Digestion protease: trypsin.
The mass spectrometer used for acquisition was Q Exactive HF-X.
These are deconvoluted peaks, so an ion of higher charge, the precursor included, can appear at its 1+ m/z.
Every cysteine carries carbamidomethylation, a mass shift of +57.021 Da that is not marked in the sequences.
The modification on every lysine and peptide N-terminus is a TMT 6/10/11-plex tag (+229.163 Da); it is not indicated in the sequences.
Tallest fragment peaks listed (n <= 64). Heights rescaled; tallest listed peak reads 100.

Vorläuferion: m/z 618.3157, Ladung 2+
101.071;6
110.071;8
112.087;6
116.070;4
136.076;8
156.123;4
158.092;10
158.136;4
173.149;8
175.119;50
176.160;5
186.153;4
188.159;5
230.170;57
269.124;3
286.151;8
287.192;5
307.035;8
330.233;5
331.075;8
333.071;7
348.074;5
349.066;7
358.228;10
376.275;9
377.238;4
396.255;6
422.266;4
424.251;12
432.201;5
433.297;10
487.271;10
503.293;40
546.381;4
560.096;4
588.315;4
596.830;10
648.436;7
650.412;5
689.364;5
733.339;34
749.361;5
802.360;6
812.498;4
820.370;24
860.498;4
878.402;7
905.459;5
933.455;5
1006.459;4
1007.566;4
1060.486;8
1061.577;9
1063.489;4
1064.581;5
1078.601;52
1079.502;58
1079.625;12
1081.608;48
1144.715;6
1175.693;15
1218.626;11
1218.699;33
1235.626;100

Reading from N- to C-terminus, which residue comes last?
Arginine (R)

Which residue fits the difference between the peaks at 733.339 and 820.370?
Delta = 87.031; match: serine (S) (residue mass 87.032).

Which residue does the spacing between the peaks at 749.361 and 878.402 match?
Gap of 129.041 observed, consistent with residue mass 129.043 for glutamate (E).

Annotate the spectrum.
175.12 y1
503.29 y4
749.36 y6
878.40 y7
358.23 b1
487.27 b2
733.34 b4
820.37 b5
933.46 b6
158.09 y1-NH3
286.15 y2-NH3
802.36 b5-H2O
330.23 a1
905.46 a6
1235.63 precursor
101.07 imm Q
112.09 imm R-NH3
230.17 cleaved tag

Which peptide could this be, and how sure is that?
{"QEMDSLQR": "secure"}

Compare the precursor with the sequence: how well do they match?
From the calculated m/z, 618.3162, an error of -0.8 ppm follows.

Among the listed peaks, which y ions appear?
y1, y4, y6 and y7.